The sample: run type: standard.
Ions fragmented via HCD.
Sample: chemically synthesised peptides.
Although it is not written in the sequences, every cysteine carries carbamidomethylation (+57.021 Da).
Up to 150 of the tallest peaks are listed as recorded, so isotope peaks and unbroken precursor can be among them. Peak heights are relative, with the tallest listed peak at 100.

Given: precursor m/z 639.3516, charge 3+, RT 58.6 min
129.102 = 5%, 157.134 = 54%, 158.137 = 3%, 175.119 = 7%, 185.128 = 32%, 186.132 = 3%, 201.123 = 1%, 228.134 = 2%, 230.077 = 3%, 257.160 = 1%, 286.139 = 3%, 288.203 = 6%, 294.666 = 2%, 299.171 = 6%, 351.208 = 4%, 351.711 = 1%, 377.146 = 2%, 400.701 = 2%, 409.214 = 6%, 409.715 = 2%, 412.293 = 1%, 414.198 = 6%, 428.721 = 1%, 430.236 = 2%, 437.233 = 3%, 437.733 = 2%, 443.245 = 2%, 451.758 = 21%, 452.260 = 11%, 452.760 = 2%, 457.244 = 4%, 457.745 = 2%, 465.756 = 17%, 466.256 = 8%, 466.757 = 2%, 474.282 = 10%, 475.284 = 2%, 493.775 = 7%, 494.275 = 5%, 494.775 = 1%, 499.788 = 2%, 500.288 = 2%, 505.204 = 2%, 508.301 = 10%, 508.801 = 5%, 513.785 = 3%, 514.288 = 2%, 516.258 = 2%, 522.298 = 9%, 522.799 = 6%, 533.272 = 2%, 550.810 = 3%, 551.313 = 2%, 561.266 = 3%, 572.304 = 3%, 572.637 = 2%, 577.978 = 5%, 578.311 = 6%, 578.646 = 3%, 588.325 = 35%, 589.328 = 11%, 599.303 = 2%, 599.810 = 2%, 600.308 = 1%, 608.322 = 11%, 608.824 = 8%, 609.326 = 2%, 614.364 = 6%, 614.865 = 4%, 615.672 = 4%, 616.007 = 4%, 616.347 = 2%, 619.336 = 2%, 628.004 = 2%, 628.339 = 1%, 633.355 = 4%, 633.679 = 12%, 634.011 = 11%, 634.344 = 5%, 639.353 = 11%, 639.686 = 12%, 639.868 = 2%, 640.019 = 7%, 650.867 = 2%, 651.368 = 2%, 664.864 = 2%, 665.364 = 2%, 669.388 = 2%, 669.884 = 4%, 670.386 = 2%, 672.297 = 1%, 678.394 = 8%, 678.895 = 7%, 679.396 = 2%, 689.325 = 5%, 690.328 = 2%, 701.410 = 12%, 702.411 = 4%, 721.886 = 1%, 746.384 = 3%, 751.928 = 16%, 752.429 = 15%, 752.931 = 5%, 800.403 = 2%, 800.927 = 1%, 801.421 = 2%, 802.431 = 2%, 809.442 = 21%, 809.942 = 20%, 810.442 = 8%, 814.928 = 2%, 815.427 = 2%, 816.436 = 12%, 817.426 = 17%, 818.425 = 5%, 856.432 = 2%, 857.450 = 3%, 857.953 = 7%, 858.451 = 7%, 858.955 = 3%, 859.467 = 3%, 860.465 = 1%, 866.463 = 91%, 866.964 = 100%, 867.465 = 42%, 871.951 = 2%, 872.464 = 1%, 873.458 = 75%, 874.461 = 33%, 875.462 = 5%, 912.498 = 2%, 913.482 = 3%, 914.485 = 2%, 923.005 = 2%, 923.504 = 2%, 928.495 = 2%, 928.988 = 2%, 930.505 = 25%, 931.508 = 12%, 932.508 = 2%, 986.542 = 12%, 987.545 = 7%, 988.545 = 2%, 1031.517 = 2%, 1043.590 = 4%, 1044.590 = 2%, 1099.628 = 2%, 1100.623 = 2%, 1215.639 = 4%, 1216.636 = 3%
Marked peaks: 866.964 [y14 2+ iso1], 866.463 [y14 2+], 873.458 [y7], 157.134 [a2], 867.465 [y14 2+ iso2], 588.325 [y4], 874.461 [y7 iso1], 185.128 [b2], 930.505 [b8], 809.442 [y13 2+], 809.942 [y13 2+ iso1], 465.756 [b8 2+], 817.426 [b7], 751.928 [y12 2+], 752.429 [y12 2+ iso1], 633.679 [parent-NH3 3+], 931.508 [b8 iso1], 986.542 [y8], 816.436 [y6], 639.686 [parent 3+ iso1], 701.410 [y5], 608.322 [b11 2+], 634.011 [parent-NH3 3+ iso1], 639.353 [parent 3+], 589.328 [y4 iso1], 474.282 [y3], 522.298 [b9 2+], 466.256 [b8 2+ iso1], 810.442 [y13 2+ iso2], 608.824 [b11 2+ iso1], 678.394 [y11 2+], 857.953 [y14-NH3 2+], 493.775 [y8 2+], 678.895 [y11 2+ iso1], 987.545 [y8 iso1], 858.451 [y14-NH3 2+ iso1], 640.019 [parent 3+ iso2], 175.119 [y1], 578.311 [y14 3+ iso1], 522.799 [b9 2+ iso1], 614.364 [y10 2+], 409.214 [b7 2+], 299.171 [b3], 288.203 [y2], 414.198 [b4], 818.425 [b7 iso1], 875.462 [y7 iso2], 752.931 [y12 2+ iso2], 689.325 [b6], 494.275 [y8 2+ iso1], 577.978 [y14 3+], 634.344 [parent-NH3 3+ iso2], 457.244 [b8-NH3 2+], 702.411 [y5 iso1], 614.865 [y10 2+ iso1], 1215.639 [b11], 616.007 [y15 3+ iso1], 1043.590 [b9], 351.208 [y5 2+], 669.884 [y11-NH3 2+], 615.672 [y15 3+], 158.137 [a2 iso1], 230.077 [int(ND)], 437.233 [y7 2+], 1216.636 [b11 iso1], 913.482 [b8-NH3], 858.955 [y14-NH3 2+ iso2], 513.785 [b9-NH3 2+], 857.450 [y14-H2O 2+], 578.646 [y14 3+ iso2], 186.132 [b2 iso1], 550.810 [b10 2+], 561.266 [b5], 286.139 [int(LGD)], 475.284 [y3 iso1], 228.134 [int(LN)], 932.508 [b8 iso2], 664.864 [b12 2+], 400.701 [b7-NH3 2+], 1100.623 [y9 iso1], 457.745 [b8-NH3 2+ iso1], 1099.628 [y9], 294.666 [y4 2+], 670.386 [y11-NH3 2+ iso1], 409.715 [b7 2+ iso1], 466.757 [b8 2+ iso2], 609.326 [b11 2+ iso2], 1044.590 [b9 iso1], 814.928 [b14 2+], 616.347 [y15 3+ iso2], 377.146 [int(NDF)], 856.432 [y7-NH3], 665.364 [b12 2+ iso1], 669.388 [y11-H2O 2+], 690.328 [b6 iso1], 815.427 [b14 2+ iso1], 437.733 [y7 2+ iso1], 679.396 [y11 2+ iso2], 599.810 [b11-NH3 2+], 505.204 [int(NDFQ)], 912.498 [b8-H2O], 923.005 [y15 2+], 551.313 [b10 2+ iso1], 923.504 [y15 2+ iso1], 801.421 [y13-NH3 2+ iso1], 514.288 [b9-NH3 2+ iso1], 533.272 [a5], 914.485 [b8-NH3 iso1], 988.545 [y8 iso2], 494.775 [y8 2+ iso2], 672.297 [b6-NH3], 428.721 [y7-NH3 2+], 721.886 [b13 2+], 600.308 [b11-NH3 2+ iso1], 800.927 [y13-NH3 2+], 351.711 [y5 2+ iso1], 257.160 [int(QK)], 412.293 [int(KLLG)]
Suggested sequence: ALNDFQKLLGDINWIR [very strong]
Formula: C88H138N24O24
Matched intensity: 91%
Bond coverage: 15 of 15